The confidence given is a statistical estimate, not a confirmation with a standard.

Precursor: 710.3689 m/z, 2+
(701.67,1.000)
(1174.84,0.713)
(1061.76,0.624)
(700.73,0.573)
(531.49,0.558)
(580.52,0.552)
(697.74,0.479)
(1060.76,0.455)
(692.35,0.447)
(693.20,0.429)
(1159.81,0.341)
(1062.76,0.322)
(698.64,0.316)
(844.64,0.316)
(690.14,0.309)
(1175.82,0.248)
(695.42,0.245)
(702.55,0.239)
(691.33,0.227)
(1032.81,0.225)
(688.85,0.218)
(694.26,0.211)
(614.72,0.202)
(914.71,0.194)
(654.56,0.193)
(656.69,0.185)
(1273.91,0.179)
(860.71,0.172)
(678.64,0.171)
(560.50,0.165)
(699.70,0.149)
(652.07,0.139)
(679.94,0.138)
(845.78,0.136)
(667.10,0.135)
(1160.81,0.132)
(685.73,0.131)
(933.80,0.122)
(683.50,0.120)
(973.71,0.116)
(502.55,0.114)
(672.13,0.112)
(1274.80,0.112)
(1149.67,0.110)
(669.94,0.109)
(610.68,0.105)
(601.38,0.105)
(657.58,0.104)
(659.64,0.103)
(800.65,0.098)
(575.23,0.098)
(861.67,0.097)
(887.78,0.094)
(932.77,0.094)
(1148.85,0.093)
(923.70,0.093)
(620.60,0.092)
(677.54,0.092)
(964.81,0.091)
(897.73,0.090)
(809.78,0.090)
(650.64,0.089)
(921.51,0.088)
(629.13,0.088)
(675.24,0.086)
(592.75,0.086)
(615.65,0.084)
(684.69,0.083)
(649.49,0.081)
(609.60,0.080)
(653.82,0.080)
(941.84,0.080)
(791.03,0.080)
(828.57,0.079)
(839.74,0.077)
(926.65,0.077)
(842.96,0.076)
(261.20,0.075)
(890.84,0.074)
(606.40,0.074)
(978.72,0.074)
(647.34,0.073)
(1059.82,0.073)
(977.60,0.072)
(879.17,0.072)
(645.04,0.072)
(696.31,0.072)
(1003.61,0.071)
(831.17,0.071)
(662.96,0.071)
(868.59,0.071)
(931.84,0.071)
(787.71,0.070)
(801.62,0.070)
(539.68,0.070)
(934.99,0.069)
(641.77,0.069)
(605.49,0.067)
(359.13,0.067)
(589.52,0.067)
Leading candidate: FIVSEFHAQDVK [0.99]
Formula: C66H98N16O19
Calculated mass: 1418.7194 Da
Precursor mass error: +2.7 ppm
Share of listed intensity explained: 31%
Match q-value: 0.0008
Stretches of unproven order: F1-I2, A8-Q9
Marked peaks: y5 560.50; y6 697.74; y7 844.64; y8 973.71; y9 1060.76; y10 1159.81; y10^2+ 580.52; b7 860.71; b9 1059.82; b10 1174.84; b11 1273.91; precursor-H2O^2+ 701.67; y7 M+1 845.78; b7 M+1 861.67; y10 M+1 1160.81; b10 M+1 1175.82; b11 M+1 1274.80

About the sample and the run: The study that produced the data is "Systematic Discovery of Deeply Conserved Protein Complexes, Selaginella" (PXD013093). Sample species: Selaginella moellendorffii. The sample: run type: fraction series; material: green tissue; extract: native protein extract, size exclusion chromatography; fraction: SEC fraction 04. Proteolysis was carried out with trypsin. Acquired on Orbitrap Fusion Lumos. Fragment tolerance: 0.5 m/z.